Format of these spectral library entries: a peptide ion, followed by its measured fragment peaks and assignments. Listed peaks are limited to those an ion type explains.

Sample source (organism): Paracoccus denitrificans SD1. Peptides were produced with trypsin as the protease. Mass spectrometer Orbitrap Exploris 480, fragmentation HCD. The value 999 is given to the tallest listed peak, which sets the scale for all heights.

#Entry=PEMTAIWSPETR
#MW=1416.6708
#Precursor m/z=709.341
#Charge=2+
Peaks
102.055 : 56 "E immonium"
104.053 : 42 "M immonium"
155.082 : 34 "internal TA-H2O"
159.092 : 53 "W immonium"
173.093 : 36 "internal TA"
175.119 : 233 "y1"
199.108 : 461 "a2"
227.103 : 924 "b2"
233.095 : 34 "internal MT"
276.166 : 182 "y2"
358.142 : 317 "b3"
441.181 : 142 "b4-H2O"
459.191 : 148 "b4"
485.235 : 118 "y4-NH3"
502.263 : 200 "y4"
512.217 : 195 "b5-H2O"
530.227 : 271 "b5"
572.270 : 31 "y5-NH3"
589.294 : 413 "y5"
615.316 : 41 "a6"
643.313 : 136 "b6"
700.336 : 45 "p-H2O²⁺"
775.373 : 999 "y6"
888.457 : 579 "y7"
916.417 : 38 "b8"
959.497 : 483 "y8"
1060.543 : 568 "y9"
1191.578 : 519 "y10"
Probability: 99%